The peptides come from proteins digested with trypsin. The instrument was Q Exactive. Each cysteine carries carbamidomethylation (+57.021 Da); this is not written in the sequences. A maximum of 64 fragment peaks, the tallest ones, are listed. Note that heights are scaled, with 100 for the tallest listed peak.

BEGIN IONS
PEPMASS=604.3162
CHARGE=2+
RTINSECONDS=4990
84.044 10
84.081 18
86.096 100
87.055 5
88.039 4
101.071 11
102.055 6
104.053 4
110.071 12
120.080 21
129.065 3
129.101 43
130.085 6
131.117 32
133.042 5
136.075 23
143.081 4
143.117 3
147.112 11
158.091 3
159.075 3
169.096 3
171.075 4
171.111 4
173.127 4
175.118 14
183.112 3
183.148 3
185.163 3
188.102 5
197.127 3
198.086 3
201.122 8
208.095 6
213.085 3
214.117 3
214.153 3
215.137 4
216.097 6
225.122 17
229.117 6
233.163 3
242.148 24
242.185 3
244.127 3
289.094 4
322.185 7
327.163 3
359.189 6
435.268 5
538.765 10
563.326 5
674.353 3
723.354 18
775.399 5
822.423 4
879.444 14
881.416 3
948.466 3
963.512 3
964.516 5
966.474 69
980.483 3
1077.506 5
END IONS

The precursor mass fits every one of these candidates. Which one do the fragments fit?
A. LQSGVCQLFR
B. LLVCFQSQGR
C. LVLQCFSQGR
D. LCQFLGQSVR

LQSGVCQLFR, choice A. Matched b and y fragment ions: 9 for A, 1 for B, 1 for C and 1 for D.

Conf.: secure, 99%
Fragment assignments: {"imm(Q-NH3)": 84.044, "imm(L/I)": 86.096, "imm(Q)": 101.071, "imm(F)": 120.080, "imm(C(cam))": 133.042, "y1-NH3": 158.091, "y1": 175.118, "int(QS-CO)": 188.102, "int(QS-H2O)": 198.086, "a2": 214.153, "int(QS)": 216.097, "b2-NH3": 225.122, "b2": 242.148, "int(SGV)": 244.127, "int(CQ)": 289.094, "y2": 322.185, "y3": 435.268, "y9-H2O²⁺": 538.765, "y4": 563.326, "y5": 723.354, "y6": 822.423, "y7": 879.444, "y8-H2O": 948.466, "y8": 966.474, "y9-NH3": 1077.506}